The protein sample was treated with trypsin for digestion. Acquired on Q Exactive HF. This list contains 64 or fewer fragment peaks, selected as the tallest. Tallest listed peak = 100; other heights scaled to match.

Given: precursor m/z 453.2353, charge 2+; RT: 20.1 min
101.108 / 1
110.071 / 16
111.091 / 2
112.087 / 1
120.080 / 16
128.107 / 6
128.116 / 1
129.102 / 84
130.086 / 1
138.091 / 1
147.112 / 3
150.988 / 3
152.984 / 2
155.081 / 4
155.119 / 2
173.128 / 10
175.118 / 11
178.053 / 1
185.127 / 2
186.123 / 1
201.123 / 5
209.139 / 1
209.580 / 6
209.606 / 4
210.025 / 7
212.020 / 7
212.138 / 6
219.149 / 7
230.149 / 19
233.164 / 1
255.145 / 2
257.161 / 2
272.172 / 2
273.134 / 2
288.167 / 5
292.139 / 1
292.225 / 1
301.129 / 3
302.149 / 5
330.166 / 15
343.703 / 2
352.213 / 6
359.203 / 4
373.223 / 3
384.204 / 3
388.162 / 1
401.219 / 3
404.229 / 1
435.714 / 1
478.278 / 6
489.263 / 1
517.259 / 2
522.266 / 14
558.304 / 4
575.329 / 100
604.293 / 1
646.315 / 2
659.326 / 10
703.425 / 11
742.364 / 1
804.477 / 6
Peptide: FVHYSPR
Confidence in the match: 95%
Modified residues: none
Chemical formula: C43H60N12O10
Calculated mass: 904.4555 Da
Matched intensity: 23%
Backbone bonds with an ion: 5 of 6
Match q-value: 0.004
Peak labels: 110.071 H immonium, 112.087 R-NH3 immonium, 120.080 F immonium, 175.118 y1, 219.149 a2, 255.145 y2-NH3, 272.172 y2, 330.166 y5++, 359.203 y3, 384.204 b3, 388.162 int. HYS, 522.266 y4, 659.326 y5